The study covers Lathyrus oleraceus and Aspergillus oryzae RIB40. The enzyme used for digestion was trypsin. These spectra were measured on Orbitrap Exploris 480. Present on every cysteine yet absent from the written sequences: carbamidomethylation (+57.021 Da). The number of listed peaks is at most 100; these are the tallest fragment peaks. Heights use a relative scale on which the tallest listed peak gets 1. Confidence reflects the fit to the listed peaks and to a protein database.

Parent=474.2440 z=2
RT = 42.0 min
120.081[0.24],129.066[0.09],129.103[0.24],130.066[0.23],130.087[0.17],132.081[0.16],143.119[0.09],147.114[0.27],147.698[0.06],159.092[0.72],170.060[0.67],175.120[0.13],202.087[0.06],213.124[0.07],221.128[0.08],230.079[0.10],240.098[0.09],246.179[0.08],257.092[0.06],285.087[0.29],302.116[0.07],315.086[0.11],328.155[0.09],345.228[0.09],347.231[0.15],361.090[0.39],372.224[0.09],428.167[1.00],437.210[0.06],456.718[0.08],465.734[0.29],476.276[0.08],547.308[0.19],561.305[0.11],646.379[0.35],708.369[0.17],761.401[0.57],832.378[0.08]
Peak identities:
imm(W): 159.092
y7: 761.401
y6: 646.379
p-17^2: 465.734
y1: 147.114
y1-18: 129.103
y5: 547.308
y1-17: 130.087
y3: 347.231
y2: 246.179
y4: 476.276
b2: 302.116
Assignment: WDVAETVK
Posterior probability: 99%
Matched intensity: 40% | Source protein: DNA, SC111 (AO090701000336, Q2U8Q4) | Location: 78-85 | Species: Aspergillus oryzae | Measured neutral mass: 946.473 Da